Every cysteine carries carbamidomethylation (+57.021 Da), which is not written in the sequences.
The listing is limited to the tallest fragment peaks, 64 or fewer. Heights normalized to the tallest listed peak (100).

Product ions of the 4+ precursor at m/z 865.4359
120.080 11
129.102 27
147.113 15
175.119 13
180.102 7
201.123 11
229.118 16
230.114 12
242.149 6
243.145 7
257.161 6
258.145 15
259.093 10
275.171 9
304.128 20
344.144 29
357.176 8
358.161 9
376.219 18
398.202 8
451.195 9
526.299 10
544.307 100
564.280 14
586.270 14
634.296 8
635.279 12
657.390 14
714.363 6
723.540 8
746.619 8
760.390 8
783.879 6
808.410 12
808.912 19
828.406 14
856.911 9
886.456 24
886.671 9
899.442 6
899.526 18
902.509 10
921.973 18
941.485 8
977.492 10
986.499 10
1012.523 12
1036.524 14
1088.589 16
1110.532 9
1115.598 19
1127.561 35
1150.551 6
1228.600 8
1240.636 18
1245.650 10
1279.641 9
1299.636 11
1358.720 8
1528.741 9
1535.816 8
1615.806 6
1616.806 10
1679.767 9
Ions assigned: 147.113: y1, 275.171: y2, 376.219: y3, 544.307: y5, 657.390: y6, 899.526: y8, 1115.598: y10, 1615.806: y14, 808.410: y14^2, 886.456: y16^2, 921.973: y17^2, 1036.524: y19^2, 229.118: b2, 344.144: b3, 586.270: b5, 714.363: b6, 828.406: b7, 941.485: b8, 1012.523: b9, 1127.561: b10, 564.280: b10^2, 1240.636: b11, 129.102: y1-H2O, 257.161: y2-H2O, 258.145: y2-NH3, 180.102: y3-NH3^2, 526.299: y5-H2O, 977.492: y18-NH3^2, 1110.532: b10-NH3, 201.123: a2, 230.114: internal TQ, 243.145: internal KN, 259.093: internal EE, 357.176: internal AGVE, 358.161: internal DLE, 398.202: internal PATQ, 808.912: y14^2 iso1, 1616.806: y14 iso1
Putative peptide: IDDLEKNIADLM(ox)TQAGVEELESENKIPATQK
Assignment confidence: 0.99
Competing matches: none
Mods: oxidation on M12; Calculated monoisotopic mass: 3457.7134 Da; Explained intensity: 71%; Source protein: Heat shock factor-binding protein 1 (HSBP1, O75506); Position in protein: 45-75; Observed mass: 3457.714 Da

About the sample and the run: organism=Homo sapiens. Sample details: clinical group: histologically normal; time: fetal; material: testis; extract: basic reversed-phase peptide fractionation; method: basic reversed-phase fractionation, LTQ Orbitrap Elite; fraction: 09. The protease here was trypsin. Frag. method: HCD.